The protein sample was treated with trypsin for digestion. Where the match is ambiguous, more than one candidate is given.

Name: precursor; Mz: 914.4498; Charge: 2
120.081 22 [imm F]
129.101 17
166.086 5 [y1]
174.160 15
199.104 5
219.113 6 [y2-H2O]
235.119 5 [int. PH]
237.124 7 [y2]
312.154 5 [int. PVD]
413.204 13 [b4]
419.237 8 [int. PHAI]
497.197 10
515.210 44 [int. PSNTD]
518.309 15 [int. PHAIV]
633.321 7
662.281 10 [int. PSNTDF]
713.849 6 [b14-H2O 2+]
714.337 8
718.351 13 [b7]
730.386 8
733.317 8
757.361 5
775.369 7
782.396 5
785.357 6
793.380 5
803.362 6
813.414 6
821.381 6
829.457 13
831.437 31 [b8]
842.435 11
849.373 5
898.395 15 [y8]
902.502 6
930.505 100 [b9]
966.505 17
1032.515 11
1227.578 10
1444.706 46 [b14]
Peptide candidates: {"TPVDPHAIVPSNTDFAF": 0.99}
Modified residues: none
Intensity explained: 64%
Cleavages seen: 7 of 16
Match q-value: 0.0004
Specificity: one end was not made by the enzyme
Residues the ladder does not order: T1-D4, P5-A7, P10-D14